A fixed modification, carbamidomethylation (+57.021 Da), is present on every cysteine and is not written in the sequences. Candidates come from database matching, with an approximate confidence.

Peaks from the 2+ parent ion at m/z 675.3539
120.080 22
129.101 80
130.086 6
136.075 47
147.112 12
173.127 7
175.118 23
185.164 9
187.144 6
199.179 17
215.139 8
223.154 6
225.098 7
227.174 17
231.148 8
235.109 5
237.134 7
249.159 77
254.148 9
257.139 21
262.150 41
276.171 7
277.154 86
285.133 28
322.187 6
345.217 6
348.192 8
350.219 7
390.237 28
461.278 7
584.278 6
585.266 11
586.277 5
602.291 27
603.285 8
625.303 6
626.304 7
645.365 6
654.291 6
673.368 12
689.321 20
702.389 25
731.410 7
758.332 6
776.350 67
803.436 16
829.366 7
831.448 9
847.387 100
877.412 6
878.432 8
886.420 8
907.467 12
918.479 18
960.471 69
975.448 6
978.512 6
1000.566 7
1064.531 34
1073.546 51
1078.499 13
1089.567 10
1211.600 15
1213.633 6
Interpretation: YLLLASSPQDSR
Est. probability: 99%
Could also be: -
Molecular formula: C59H96N16O20; Precursor mass error: -4.0 ppm; Matched intensity: 56%; Bond coverage: 8 of 11; Protein's organism: Homo sapiens; Neutral mass: 1348.693 Da
What each peak is:
* 847.387 = y8
* 277.154 = b2
* 249.159 = a2
* 960.471 = y9
* 776.350 = y7
* 1073.546 = y10
* 136.075 = Y immonium
* 262.150 = y2
* 390.237 = b3
* 602.291 = y5
* 175.118 = y1
* 689.321 = y6
* 227.174 = internal LL
* 199.179 = internal LL-CO
* 585.266 = y5-NH3
* 584.278 = y5-H2O

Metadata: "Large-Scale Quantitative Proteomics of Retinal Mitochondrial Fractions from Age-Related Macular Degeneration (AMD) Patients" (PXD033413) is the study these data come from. The sample under study is from Homo sapiens. The protein sample was treated with trypsin for digestion. The instrument was Orbitrap Fusion Lumos.